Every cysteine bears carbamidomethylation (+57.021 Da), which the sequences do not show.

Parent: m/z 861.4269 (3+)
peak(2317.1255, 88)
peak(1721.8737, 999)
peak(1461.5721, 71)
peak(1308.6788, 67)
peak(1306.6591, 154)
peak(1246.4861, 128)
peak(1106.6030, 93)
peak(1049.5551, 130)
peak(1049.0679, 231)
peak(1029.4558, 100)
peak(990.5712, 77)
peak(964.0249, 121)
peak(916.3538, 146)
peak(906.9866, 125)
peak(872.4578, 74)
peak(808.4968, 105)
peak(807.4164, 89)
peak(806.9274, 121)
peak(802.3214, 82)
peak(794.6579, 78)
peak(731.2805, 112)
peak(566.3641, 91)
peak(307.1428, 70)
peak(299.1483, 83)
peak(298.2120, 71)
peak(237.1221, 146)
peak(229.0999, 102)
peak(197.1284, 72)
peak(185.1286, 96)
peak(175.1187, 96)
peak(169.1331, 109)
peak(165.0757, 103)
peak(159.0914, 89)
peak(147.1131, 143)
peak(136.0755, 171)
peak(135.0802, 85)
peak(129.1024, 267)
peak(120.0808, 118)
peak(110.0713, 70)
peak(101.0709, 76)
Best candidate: KNPLIEIISINTGCLNACTYCK
How sure: 0.90
Molecular formula: C110H184N30O35S3
Calculated monoisotopic mass: 2581.2703 Da
Intensity explained: 28%
Backbone bonds with an ion: 10 of 21
From protein: Threonylcarbamoyladenosine tRNA methylthiotransferase (CDKAL1, Q5VV42)
Location: 201-222
Observed mass: 2581.259 Da
Stretches of unproven order: K1-I5, E6-I7, I8-I10, N11-T12, G13-C14, C18-Y20
Assigned peaks: y1-H2O (129.1024), imm(Y) (136.0755), y7 (916.3538), y1 (147.1131), y10 (1246.4861), y5 (731.2805), b7 (808.4968), y8 (1029.4558), b5 (566.3641), y6 (802.3214), y12 (1461.5721), y2 (307.1428)

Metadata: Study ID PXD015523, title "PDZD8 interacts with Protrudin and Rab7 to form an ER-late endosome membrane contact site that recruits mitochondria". This one is from Homo sapiens. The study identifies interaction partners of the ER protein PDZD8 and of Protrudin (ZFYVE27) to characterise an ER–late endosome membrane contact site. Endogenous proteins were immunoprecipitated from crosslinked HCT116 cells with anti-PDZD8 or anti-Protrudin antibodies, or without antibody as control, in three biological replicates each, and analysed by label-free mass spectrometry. Digestion of the proteins employed trypsin. The spectra were recorded on Q Exactive Plus. Note that fragments of known charge are reported as if singly charged.